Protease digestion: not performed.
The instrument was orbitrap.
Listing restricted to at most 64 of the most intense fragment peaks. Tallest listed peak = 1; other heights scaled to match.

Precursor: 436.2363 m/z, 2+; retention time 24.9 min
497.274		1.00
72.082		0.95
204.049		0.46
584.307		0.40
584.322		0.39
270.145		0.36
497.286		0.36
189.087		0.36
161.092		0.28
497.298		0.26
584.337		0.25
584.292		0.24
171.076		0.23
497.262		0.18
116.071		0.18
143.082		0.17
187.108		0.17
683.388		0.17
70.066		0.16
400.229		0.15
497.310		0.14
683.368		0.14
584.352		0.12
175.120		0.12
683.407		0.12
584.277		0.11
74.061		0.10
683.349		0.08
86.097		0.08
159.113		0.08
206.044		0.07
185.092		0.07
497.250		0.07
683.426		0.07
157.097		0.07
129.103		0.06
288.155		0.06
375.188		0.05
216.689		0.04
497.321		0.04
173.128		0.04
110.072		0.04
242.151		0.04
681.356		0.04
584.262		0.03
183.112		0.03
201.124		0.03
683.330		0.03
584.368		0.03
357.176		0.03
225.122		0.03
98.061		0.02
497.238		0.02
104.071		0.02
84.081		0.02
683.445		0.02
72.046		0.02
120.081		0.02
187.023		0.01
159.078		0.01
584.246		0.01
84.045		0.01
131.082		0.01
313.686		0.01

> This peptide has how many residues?
9 residues.

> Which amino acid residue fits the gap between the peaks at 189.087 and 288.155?
For a gap of 99.068, the match is valine (V), with residue mass 99.068.

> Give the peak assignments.
- y1, 175.120
- y4, 400.229
- y5, 497.286
- y6, 584.322
- y7, 683.388
- b2, 189.087
- b3, 288.155
- b4, 375.188
- b2-H2O, 171.076
- b3-H2O, 270.145
- b4-H2O, 357.176
- a2, 161.092
- SP-CO internal, 157.097
- VS-CO internal, 159.113
- TV-CO internal, 173.128
- TV-H2O internal, 183.112
- SP internal, 185.092
- VS internal, 187.108
- TV internal, 201.124
- imm(P), 70.066
- imm(V), 72.082
- imm(T), 74.061

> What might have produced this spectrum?
#1 STVSPPAGR	99%

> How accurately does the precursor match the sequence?
Compared with the calculated m/z (436.2352), the error amounts to +2.4 ppm.

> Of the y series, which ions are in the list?
y1, y4, y5, y6 and y7.